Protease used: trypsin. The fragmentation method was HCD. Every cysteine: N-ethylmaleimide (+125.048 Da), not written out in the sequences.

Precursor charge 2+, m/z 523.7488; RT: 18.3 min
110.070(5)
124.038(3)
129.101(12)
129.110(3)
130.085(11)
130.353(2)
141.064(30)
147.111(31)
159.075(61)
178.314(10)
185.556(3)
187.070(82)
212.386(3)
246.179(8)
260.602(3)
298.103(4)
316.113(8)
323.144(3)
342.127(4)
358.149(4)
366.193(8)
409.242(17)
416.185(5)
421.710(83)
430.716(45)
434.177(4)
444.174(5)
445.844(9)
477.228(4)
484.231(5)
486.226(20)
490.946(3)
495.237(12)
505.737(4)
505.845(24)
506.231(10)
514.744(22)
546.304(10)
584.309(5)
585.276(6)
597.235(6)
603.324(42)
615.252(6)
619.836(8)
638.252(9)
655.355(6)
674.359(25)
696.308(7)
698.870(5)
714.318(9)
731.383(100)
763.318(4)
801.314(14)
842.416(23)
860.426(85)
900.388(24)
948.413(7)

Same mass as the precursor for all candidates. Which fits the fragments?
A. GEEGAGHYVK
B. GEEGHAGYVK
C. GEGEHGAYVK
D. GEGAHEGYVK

Chosen: A (GEEGAGHYVK). Count the b and y ions that match: 17 for A, 14 for B, 11 for C and 10 for D.

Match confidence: almost certain
Peak labels: 731.383 is y7, 860.426 is y8, 421.710 is y8-H2O²⁺, 187.070 is b2, 159.075 is a2, 430.716 is y8²⁺, 603.324 is y5, 147.111 is y1, 674.359 is y6, 900.388 is b9, 842.416 is y8-H2O, 514.744 is precursor-H2O²⁺, 486.226 is y9-H2O²⁺, 409.242 is y3, 801.314 is b8, 495.237 is y9²⁺, 129.101 is y1-H2O, 130.085 is y1-NH3, 546.304 is y4, 638.252 is b7, 366.193 is y7²⁺, 316.113 is b3, 246.179 is y2, 110.070 is imm. H, 444.174 is b5, 358.149 is int(GHY), 298.103 is b3-H2O, 323.144 is int(GAGH)